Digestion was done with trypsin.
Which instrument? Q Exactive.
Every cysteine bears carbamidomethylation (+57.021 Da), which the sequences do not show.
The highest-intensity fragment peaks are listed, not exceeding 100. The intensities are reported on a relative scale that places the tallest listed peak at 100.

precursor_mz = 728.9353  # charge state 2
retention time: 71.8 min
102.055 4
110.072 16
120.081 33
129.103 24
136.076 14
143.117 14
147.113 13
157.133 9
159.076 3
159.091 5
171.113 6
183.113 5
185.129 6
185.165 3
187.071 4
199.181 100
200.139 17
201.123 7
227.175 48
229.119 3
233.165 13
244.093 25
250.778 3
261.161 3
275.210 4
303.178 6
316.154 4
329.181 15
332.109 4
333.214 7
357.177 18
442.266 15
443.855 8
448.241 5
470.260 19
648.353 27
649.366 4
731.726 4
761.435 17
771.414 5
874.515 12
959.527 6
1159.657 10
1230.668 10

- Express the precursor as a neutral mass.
  The m/z less the proton mass (1.00728), all multiplied by 2, is 1455.856 Da.

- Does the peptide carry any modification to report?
  The answer is no.

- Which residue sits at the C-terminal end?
  Lysine, i.e. K.

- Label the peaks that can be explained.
  y1 147.113
y3 333.214
y4 448.241
y6 648.353
y7 761.435
y11 1159.657
b2 227.175
b5 470.260
y1-H2O 129.103
a2 199.181
a5 442.266
LA-CO internal 157.133
IS-H2O internal 183.113
LA internal 185.129
IS internal 201.123
DI internal 229.119
AGD internal 244.093
LAGD internal 357.177

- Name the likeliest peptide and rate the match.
  ILAGDIIISLDSVK
Chance of being right: 0.99

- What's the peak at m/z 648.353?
  The peak at m/z 648.353 is y6: the last 6 residues (SLDSVK), charge 1+.